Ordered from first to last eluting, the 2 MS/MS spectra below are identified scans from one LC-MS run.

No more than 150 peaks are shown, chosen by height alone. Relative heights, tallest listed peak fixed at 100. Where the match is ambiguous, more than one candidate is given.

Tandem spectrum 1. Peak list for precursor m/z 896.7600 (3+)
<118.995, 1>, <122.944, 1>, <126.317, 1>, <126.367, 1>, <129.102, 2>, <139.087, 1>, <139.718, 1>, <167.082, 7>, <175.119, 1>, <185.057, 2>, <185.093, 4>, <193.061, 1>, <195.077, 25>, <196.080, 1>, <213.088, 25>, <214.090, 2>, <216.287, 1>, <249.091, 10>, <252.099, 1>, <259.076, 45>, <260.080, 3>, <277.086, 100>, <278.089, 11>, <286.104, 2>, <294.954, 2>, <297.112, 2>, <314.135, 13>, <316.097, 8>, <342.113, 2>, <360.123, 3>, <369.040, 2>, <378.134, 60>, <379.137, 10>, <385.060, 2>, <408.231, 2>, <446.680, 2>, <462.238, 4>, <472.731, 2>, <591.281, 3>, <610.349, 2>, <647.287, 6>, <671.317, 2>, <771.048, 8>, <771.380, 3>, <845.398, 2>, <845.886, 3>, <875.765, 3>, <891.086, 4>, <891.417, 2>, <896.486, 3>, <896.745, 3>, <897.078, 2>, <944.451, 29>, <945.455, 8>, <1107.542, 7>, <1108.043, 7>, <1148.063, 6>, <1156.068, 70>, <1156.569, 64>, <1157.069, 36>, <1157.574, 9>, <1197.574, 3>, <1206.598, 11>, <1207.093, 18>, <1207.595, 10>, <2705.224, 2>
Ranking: {"M(+15.99)ETPPVNTIGEKDTSQPQQEWEK": "90%"}
Peak labels:
y1-H2O 129.102
b2-CH4SO 213.088
b2-CH4SO+i 214.090
a2 249.091
b2-H2O 259.076
b2-H2O+i 260.080
b2 277.086
b2+i 278.089
b3-CH4SO 314.135
b3-H2O 360.123
b3 378.134
b3+i 379.137
y3 462.238
y7(2+) 472.731
y4 591.281
b6 671.317
y20(3+) 771.048
y20(3+)+i 771.380
y14(2+) 845.398
precursor-NH3(3+) 891.086
precursor-NH3(3+)+i 891.417
y7 944.451
y7+i 945.455
y19(2+) 1107.542
y19(2+)+i 1108.043
y20(2+) 1156.068
y20(2+)+i 1156.569
y20(2+)+2i 1157.069
y20(2+)+3i 1157.574
y21-H2O(2+) 1197.574
y21(2+) 1206.598
y21(2+)+i 1207.093
y21(2+)+2i 1207.595

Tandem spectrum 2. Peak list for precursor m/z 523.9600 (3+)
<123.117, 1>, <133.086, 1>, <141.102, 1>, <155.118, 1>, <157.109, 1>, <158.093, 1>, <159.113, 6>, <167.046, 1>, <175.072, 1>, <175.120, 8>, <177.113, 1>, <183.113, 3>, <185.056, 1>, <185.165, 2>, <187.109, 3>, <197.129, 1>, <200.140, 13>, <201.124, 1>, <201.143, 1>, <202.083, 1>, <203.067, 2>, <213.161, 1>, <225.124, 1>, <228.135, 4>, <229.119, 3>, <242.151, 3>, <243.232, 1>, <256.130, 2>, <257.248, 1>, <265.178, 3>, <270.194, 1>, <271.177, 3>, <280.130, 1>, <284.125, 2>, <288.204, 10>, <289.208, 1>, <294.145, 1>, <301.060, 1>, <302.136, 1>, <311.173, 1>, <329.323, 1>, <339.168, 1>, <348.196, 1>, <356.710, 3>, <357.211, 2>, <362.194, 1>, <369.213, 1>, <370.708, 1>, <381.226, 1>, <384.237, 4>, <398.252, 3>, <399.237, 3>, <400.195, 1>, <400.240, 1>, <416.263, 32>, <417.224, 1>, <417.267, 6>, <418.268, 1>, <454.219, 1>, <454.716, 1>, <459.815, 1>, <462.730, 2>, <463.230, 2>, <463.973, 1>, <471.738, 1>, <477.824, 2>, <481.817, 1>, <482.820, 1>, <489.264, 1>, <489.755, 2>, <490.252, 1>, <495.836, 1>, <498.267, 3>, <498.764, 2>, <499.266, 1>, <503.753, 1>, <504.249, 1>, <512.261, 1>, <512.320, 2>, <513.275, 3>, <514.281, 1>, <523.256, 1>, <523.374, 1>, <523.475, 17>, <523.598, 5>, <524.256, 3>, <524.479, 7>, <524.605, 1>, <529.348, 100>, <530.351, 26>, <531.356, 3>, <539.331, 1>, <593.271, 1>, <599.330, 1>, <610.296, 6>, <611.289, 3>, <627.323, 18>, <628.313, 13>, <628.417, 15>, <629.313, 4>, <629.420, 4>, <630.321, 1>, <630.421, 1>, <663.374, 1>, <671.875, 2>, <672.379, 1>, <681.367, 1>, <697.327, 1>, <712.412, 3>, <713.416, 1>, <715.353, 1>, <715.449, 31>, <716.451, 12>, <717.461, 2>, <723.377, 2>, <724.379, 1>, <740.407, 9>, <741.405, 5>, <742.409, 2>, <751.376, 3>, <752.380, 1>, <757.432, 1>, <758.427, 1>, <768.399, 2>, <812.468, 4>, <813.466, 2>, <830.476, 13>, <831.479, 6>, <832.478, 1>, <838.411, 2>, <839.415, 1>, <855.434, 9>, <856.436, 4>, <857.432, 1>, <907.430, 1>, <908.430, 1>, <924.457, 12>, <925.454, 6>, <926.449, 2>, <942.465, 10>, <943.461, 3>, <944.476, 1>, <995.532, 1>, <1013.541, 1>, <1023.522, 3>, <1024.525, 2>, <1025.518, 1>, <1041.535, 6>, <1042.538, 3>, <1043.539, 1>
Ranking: {"NLRENLDSVIQIR": "90%"}
Peak labels:
y1-H2O 157.109
y1-NH3 158.093
internal SV-CO 159.113
internal DS-CO 175.072
y1 175.120
internal DS-H2O 185.056
internal VI-CO 185.165
internal SV 187.109
a2 200.140
internal LD-CO 201.124
a2+i 201.143
internal DS 203.067
internal VI 213.161
b2 228.135
internal LD 229.119
internal IQ 242.151
y4(2+) 265.178
y2-H2O 270.194
y2-NH3 271.177
internal DSV-H2O 284.125
y2 288.204
y2+i 289.208
internal DSV 302.136
b6-NH3(2+) 362.194
b6(2+) 370.708
b3 384.237
y3-H2O 398.252
y3-NH3 399.237
internal REN 400.195
y3-NH3+i 400.240
y3 416.263
y3+i 417.267
y3+2i 418.268
b8-H2O(2+) 462.730
b8-H2O(2+)+i 463.230
b8(2+) 471.738
b9-H2O(2+) 512.261
y4-NH3 512.320
b4 513.275
b4+i 514.281
y4 529.348
y4+i 530.351
y4+2i 531.356
a5 599.330
b5-NH3 610.296
b5 627.323
y5 628.417
y5+i 629.420
y5+2i 630.421
y11(2+) 671.875
y11(2+)+i 672.379
a6 712.412
a6+i 713.416
y6 715.449
y6+i 716.451
y6+2i 717.461
b6-NH3 723.377
b6-NH3+i 724.379
b6 740.407
b6+i 741.405
b6+2i 742.409
y7-H2O 812.468
y7-H2O+i 813.466
y7 830.476
y7+i 831.479
y7+2i 832.478
b7-NH3 838.411
b7-NH3+i 839.415
b7 855.434
b7+i 856.436
b7+2i 857.432
b8-H2O 924.457
b8-H2O+i 925.454
b8-H2O+2i 926.449
b8 942.465
b8+i 943.461
a9 1013.541
b9-H2O 1023.522
b9-H2O+i 1024.525
b9 1041.535
b9+i 1042.538
b9+2i 1043.539

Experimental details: Sample species: Homo sapiens. The protease here was trypsin. The peptide ions were fragmented by HCD.